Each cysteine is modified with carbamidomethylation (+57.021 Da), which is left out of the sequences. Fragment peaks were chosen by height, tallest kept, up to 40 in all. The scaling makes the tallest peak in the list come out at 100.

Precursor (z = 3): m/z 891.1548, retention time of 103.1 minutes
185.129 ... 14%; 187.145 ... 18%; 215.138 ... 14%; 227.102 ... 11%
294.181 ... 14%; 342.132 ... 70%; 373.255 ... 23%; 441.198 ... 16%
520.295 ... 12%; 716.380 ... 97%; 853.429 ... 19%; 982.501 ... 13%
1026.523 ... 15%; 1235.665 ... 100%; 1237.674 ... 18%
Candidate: ALPEDVKQTIDLLPLTAHPMDVVR [90%]
Error: +0.4 ppm
Matched intensity: 87%
Observed mass: 2670.443 Da
Residues the ladder does not order: A1-L2, P3-T9, I10-L13, P14-A17, P19-D21, V22-R24
Peak labels:
373.255: y3
716.380: y6
853.429: y7
1235.665: y11
185.129: b2
982.501: b9
187.145: internal TI-CO
215.138: internal TI
227.102: internal PE
342.132: internal PED
441.198: internal PEDV

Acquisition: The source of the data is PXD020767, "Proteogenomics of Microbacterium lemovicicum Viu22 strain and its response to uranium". The sample material stems from Microbacterium sp. LEw-1055. Experimental condition: strain: Viu22. Cleaved with trypsin. What were the spectra measured on? Q Exactive HF.